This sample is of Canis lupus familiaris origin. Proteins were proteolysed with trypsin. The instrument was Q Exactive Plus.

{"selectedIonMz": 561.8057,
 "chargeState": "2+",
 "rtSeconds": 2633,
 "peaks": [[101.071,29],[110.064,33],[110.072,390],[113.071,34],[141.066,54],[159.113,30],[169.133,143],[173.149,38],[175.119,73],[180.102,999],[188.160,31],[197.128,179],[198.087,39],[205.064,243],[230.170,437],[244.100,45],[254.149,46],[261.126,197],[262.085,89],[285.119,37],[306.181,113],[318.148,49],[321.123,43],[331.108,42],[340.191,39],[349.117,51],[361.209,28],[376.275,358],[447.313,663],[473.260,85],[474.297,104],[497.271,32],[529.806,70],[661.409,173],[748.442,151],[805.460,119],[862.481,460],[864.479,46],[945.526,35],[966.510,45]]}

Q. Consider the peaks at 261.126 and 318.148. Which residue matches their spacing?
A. Observed difference: 57.022. Matching residue: glycine (G). Residue mass: 57.021.

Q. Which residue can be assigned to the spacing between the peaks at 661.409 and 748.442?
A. That is a gap of 87.033, so it matches serine (S) (residue mass 87.032).

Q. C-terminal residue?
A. K, that is, lysine.

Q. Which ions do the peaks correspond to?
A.
y1: 376.275
y2: 447.313
y4: 661.409
y5: 748.442
y6: 805.460
y7: 862.481
b2: 261.126
b3: 318.148
b2-64: 197.128
b3-64: 254.149
b6-64: 497.271
parent-64^2+: 529.806
internal M(+15.99)GG: 262.085
internal M(+15.99)GGS: 349.117
intact tag: 230.170

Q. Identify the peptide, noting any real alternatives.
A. IM(+15.99)GGSVDAK(+229.16) (99%)

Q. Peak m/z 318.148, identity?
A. m/z 318.148 is identified as b3, representing the first 3 residues (IMG), charge 1+.

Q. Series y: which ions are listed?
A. y1, y2, y4, y5, y6 and y7.

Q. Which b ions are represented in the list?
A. b2 and b3.